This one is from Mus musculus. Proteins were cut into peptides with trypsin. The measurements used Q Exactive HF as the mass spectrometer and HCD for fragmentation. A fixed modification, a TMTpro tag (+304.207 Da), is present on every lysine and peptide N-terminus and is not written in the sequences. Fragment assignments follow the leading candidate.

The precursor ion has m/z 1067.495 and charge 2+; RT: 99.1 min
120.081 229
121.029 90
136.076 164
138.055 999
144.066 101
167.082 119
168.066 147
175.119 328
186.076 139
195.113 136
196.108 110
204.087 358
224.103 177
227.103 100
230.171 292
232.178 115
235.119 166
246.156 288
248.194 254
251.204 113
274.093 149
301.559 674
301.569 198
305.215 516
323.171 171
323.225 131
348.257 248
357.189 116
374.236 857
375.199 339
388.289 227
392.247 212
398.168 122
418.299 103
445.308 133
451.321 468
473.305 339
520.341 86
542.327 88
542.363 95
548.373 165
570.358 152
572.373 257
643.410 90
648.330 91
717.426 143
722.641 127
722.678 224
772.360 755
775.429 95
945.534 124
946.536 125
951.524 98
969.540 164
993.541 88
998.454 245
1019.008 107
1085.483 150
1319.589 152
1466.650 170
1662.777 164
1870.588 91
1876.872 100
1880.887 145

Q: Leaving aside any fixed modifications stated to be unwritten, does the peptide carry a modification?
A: Yes, record phosphorylation on S1.

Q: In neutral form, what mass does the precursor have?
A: 2132.975 Da, the result of (m/z minus 1.00728) times 2.

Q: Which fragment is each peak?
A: y8 772.36 | cleaved tag 305.22 | y3 375.20 | y1 175.12 | y2 246.16 | y10 998.45 | imm F 120.08 | y14 1466.65 | y16 1662.78 | b3-H3PO4 570.36 | y13 1319.59 | y11 1085.48 | b4-H3PO4 717.43 | PGAGD internal 398.17 | y3-H2O 357.19 | b6-H3PO4 951.52

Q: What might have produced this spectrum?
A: S(+79.97)PVFSFSPEPGAGDEAR (confident, 99%)

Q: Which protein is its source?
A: Serine/threonine-protein kinase BRSK1 (Brsk1, Q5RJI5), residues 450 to 466.

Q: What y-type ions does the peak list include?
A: y1, y2, y3, y8, y10, y11, y13, y14 and y16.

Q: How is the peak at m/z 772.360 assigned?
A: The annotation at m/z 772.360 is y8, which stands for the last 8 residues (PGAGDEAR), charge 1+.

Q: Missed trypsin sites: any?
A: It has none.